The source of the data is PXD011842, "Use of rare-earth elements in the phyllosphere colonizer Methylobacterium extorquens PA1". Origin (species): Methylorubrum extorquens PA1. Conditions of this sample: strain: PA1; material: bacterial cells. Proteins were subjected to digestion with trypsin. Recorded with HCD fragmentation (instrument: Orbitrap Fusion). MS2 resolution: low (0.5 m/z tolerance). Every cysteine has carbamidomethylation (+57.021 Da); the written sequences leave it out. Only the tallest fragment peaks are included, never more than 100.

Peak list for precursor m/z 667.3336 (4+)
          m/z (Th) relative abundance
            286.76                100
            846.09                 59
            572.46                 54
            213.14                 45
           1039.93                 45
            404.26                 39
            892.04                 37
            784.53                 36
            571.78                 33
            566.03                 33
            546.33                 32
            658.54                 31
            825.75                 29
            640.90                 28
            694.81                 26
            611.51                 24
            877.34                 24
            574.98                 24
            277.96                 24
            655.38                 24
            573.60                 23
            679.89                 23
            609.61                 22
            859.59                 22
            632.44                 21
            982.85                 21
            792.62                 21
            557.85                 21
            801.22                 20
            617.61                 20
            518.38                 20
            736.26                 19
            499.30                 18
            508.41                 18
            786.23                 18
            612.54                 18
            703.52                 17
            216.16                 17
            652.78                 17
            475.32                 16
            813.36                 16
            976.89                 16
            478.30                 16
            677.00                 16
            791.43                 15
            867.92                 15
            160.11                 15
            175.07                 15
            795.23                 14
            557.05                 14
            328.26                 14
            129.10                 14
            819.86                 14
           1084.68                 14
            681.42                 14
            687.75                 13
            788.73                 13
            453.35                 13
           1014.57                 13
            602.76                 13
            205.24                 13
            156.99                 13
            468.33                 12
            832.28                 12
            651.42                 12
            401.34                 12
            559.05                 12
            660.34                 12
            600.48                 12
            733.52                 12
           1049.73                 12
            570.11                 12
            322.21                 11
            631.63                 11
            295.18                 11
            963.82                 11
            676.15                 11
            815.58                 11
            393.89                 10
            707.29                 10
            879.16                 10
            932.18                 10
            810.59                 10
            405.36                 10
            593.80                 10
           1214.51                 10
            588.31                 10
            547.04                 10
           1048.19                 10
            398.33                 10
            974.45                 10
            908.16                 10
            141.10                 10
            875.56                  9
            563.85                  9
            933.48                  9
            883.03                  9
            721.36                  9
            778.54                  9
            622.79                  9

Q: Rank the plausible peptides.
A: MTDRQPGFNTLAIHAGATPDPATGAR (confidence 0.99)

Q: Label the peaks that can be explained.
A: a(2) at 205.24, y(6) 2+ at 286.76, b(7) 2+ at 393.89, y(4) at 404.26, y(4) isotope at 405.36, y(5) at 475.32, y(6) at 572.46, y(6) isotope at 573.60, b(10) 2+ at 574.98, y(13) 2+ at 611.51, b(11) 2+ at 631.63, b(5) at 632.44, y(15) 2+ at 703.52, y(8) at 784.53, y(17) 2+ at 810.59, y(25) 3+ at 846.09, b(8) at 933.48, b(20) 2+ at 1048.19, y(12) at 1084.68